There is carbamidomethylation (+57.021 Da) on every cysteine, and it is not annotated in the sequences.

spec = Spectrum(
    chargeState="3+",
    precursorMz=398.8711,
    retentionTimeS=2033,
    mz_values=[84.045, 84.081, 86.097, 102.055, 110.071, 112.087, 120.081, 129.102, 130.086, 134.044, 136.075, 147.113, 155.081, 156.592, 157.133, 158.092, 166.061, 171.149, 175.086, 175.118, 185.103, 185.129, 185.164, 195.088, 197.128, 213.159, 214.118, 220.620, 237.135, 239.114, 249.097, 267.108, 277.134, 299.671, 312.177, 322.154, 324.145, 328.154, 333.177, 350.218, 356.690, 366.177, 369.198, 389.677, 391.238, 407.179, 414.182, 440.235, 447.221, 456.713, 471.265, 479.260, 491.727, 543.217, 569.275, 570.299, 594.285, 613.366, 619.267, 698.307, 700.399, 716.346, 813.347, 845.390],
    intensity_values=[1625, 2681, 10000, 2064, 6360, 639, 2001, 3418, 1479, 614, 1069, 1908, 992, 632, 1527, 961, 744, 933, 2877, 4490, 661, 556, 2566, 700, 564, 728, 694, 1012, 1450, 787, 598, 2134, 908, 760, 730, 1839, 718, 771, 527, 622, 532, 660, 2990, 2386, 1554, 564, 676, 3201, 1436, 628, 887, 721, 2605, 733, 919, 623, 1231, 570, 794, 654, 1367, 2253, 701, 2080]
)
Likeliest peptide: IVHEFEAGHR (prob. 0.99)
Calculated monoisotopic mass: 1193.5942 Da
Matched intensity: 59%
Bonds covered: 8 of 9
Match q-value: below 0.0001
Species: Amycolatopsis mediterranei
Neutral mass: 1193.591 Da
Stretches of unproven order: I1-V2
Fragment annotation: [(175.118, "y1"), (312.177, "y2"), (156.592, "y2(2+)"), (369.198, "y3"), (185.103, "y3(2+)"), (440.235, "y4"), (220.620, "y4(2+)"), (569.275, "y5"), (716.346, "y6"), (845.390, "y7"), (491.727, "y8(2+)"), (328.154, "y8(3+)"), (213.159, "b2"), (350.218, "b3"), (479.260, "b4"), (158.092, "y1-NH3"), (185.164, "a2"), (195.088, "GH internal"), (237.135, "VH internal"), (239.114, "HE-CO internal"), (249.097, "HE-H2O internal"), (267.108, "HE internal"), (366.177, "VHE internal"), (543.217, "HEFE internal"), (84.045, "imm. E-H2O"), (86.097, "imm. L/I"), (102.055, "imm. E"), (110.071, "imm. H"), (112.087, "imm. R-NH3"), (120.081, "imm. F")]

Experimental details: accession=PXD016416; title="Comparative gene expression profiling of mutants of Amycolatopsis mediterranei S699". Organism(s): Amycolatopsis mediterranei S699. Recorded for this sample: material: cells. Digested with trypsin. Note that the instrument was Q Exactive.